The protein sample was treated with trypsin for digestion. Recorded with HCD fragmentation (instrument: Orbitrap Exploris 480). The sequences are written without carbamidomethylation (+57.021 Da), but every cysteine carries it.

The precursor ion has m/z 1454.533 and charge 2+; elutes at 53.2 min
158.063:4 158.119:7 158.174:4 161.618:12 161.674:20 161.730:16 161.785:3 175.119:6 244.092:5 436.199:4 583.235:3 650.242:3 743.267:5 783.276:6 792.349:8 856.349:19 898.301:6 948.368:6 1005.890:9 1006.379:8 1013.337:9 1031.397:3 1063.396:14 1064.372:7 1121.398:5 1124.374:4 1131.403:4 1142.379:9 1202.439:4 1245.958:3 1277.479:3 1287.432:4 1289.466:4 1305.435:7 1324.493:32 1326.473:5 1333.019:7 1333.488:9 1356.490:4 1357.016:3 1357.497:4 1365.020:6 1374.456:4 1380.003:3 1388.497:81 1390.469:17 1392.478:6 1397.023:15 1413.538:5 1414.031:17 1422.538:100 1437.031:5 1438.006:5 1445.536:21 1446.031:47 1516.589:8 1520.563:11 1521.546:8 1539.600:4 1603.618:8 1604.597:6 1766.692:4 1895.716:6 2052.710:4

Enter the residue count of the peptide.
Its length is 23 residues.

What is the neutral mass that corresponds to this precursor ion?
Multiplying (m/z − 1.00728) by 2 gives a neutral mass of 2907.051 Da.

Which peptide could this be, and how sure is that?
{"DQSSSYDDDEYSKPCCDLCM[+15.9949]CTR": "almost certain"}

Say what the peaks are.
175.119: y1
244.092: b2
436.199: y3
583.235: y4
650.242: b6-18
743.267: y5
783.276: b7
792.349: y6-64
856.349: y6
898.301: b8
948.368: y14^2
1005.890: y15^2
1013.337: b9
1031.397: y16-64^2
1063.396: y16^2
1124.374: b10-18
1131.403: y8
1142.379: b10
1202.439: y18^2
1245.958: y19^2
1287.432: b11-18
1289.466: y20^2
1305.435: b11
1324.493: y21-17^2
1365.020: y22-64^2
1374.456: b12-18
1388.497: y10
1392.478: b12
1397.023: y22^2
1422.538: parent-64^2
1445.536: parent-18^2
1446.031: parent-17^2
1516.589: y11
1520.563: b13
1603.618: y12
1766.692: y13
1895.716: y14
2052.710: b17